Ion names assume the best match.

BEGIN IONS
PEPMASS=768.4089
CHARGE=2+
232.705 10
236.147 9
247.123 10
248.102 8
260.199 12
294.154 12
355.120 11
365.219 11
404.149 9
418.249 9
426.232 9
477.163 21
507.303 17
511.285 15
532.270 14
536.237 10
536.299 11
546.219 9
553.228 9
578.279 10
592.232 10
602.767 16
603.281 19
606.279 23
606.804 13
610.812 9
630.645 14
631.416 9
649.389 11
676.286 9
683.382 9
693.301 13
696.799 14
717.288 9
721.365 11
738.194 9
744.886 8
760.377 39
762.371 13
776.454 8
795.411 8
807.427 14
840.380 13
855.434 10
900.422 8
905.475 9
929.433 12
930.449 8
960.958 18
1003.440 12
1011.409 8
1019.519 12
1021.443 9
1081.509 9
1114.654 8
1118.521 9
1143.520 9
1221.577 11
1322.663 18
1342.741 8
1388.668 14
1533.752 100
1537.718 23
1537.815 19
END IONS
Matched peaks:
m/z 260.199: y2 +LK
m/z 760.377: y6
m/z 294.154: b3 +HGV
m/z 905.475: b8
m/z 1019.519: b9 +N
Peptide matches:
#1 HGVQLLQENEQLK 90%
Calculated mass: 1534.8104 Da
Precursor mass error: -4.6 ppm
Explained intensity: 10%
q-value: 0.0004
Protein match: Cilia- and flagella-associated protein 157 (Cfap157, Q0VFX2)
Residues: 246-258
Precursor neutral mass: 1534.803 Da
Stretches of unproven order: H1-V3, Q4-Q7, E10-Q11, L12-K13

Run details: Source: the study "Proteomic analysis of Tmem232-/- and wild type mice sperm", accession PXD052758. The sample derives from Mus musculus. Recorded for this sample: material: sperm from caudal epididymis; time: 8 weeks old; multiplexed genotypes: Tmem232 knockout and wild type. enzyme=trypsin. These spectra were measured on timsTOF Pro. Processing: isotope clusters collapsed and converted to charge 1; other peaks left as measured.